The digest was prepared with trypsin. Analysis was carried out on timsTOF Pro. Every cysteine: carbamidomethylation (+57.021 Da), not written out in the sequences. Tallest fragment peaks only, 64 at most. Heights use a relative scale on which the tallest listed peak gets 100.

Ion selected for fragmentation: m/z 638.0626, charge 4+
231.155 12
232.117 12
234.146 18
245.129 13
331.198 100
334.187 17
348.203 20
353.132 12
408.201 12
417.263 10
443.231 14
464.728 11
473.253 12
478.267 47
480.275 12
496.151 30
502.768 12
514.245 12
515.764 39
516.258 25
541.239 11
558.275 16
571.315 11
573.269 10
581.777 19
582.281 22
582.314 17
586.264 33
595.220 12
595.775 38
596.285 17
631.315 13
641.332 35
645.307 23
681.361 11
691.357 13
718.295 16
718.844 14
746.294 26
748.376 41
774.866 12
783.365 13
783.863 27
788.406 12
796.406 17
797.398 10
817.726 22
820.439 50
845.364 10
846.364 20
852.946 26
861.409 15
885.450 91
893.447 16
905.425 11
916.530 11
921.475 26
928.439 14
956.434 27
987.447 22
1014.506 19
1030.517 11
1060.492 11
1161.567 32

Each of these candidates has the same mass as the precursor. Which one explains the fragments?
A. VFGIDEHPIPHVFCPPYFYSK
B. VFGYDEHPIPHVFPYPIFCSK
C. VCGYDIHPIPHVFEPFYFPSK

Option C.

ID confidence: 99%
Peaks accounted for: y2 at 234.146 | y3 at 331.198 | y4 at 478.267 | y5 at 641.332 | y6 at 788.406 | y7 at 885.450 | y7++ at 443.231 | y8 at 1014.506 | y9 at 1161.567 | y14++ at 852.946 | y15++ at 921.475 | b5 at 595.220 | b7 at 845.364 | b11++ at 645.307 | PHV internal at 334.187 | IHP internal at 348.203 | CGYD internal at 496.151